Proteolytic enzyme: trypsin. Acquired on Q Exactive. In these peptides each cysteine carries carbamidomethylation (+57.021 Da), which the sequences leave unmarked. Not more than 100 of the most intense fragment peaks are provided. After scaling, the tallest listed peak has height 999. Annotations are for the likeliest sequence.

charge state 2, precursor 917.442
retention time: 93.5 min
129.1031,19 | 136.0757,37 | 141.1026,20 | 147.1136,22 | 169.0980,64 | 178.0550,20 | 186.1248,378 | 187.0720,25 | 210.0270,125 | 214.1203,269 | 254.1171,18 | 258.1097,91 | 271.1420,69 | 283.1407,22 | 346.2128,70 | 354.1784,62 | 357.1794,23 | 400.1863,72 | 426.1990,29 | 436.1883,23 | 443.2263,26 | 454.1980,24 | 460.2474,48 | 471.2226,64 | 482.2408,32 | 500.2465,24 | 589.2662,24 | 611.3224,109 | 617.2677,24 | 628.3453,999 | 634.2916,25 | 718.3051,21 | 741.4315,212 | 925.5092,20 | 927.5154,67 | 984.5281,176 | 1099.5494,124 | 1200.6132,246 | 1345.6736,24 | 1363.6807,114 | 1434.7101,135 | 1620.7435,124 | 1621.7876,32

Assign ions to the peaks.
147.1136 (y1 +K) | 346.2128 (y3 +AQ) | 460.2474 (y4 +N) | 628.3453 (y6 +PA) | 741.4315 (y7 +L) | 927.5154 (y8 +W) | 984.5281 (y9 +G) | 1099.5494 (y10 +D) | 1200.6132 (y11 +T) | 1363.6807 (y12 +Y) | 1434.7101 (y13 +A) | 214.1203 (b2 +NV) | 271.1420 (b3 +G) | 400.1863 (b4 +E) | 471.2226 (b5 +A) | 634.2916 (b6 +Y) | 129.1031 (y1-H2O) | 443.2263 (y4-NH3) | 611.3224 (y6-NH3) | 1345.6736 (y12-H2O) | 254.1171 (b3-NH3) | 454.1980 (b5-NH3) | 617.2677 (b6-NH3) | 718.3051 (b7-NH3) | 186.1248 (a2) | 141.1026 (internal PA-CO) | 169.0980 (internal PA) | 187.0720 (internal GE) | 258.1097 (internal GEA) | 283.1407 (internal PAN) | 354.1784 (internal PANA) | 357.1794 (internal VGEA) | 482.2408 (internal PANAQ) | 136.0757 (immonium Y)

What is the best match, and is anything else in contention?
NVGEAYTDGWLPANAQK
Probability: 99%

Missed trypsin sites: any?
No.

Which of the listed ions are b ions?
b2, b3, b4, b5 and b6.